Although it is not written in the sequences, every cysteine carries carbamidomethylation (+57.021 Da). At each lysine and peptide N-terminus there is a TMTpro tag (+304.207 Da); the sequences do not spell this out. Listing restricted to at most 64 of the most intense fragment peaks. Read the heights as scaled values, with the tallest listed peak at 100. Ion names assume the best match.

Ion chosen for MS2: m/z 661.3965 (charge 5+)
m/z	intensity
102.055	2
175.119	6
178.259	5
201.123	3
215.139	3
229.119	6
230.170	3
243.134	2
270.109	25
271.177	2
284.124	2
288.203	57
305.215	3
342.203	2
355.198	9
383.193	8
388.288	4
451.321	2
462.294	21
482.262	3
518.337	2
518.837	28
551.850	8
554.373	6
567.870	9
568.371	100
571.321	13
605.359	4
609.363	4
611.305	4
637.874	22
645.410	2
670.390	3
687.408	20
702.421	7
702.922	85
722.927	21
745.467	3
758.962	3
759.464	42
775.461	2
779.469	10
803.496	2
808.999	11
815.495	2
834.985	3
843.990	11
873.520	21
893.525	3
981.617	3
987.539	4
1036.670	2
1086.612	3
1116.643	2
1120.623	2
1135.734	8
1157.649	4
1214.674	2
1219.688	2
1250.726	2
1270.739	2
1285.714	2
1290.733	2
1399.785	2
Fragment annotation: 175.119 y1 +R | 288.203 y2 +I | 571.321 y5 +PAD | 670.390 y6 +V | 551.850 y7^2+ +K | 609.363 y8^2+ +D | 637.874 y9^2+ +G | 687.408 y10^2+ +V | 722.927 y11^2+ +A | 779.469 y12^2+ +I | 843.990 y13^2+ +E | 893.525 y14^2+ +V | 462.294 b3^2+ +AKD | 1036.670 b4 +I | 518.837 b4^2+ | 1135.734 b5 +V | 568.371 b5^2+ | 645.410 b7^2+ +PG | 702.922 b8^2+ +D | 759.464 b9^2+ +I | 808.999 b10^2+ +V | 873.520 b11^2+ +E | 271.177 y2-17 | 834.985 y13-18^2+ | 201.123 int(DI-28) | 215.139 int(EI-28) | 229.119 int(DI) | 243.134 int(EI) | 270.109 int(PGD) | 284.124 int(PAD) | 342.203 int(IVE) | 383.193 int(PGDI) | 482.262 int(PGDIV) | 605.359 int(GDK) | 611.305 int(PGDIVE) | 102.055 Imm-E | 305.215 cleaved tag
Match: AKDIVPGDIVEIAVGDKVPADIR
Probability: 99%
Could also be: none close
Mods: only the fixed ones
Calculated monoisotopic mass: 3301.9431 Da
Precursor mass error: +0.9 ppm
Matched intensity: 87%
Cleavages seen: 17 of 22
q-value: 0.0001
Organism: Mus musculus
Precursor neutral mass: 3301.946 Da
Residues the ladder does not order: A1-D3, P6-G7, P19-D21

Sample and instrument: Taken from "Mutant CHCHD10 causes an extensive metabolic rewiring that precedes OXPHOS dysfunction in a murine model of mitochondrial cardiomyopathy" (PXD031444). Species: Mus musculus. The sample: material: heart. The protease used was trypsin. The instrument in this experiment was Orbitrap Fusion Lumos; ions were fragmented by HCD.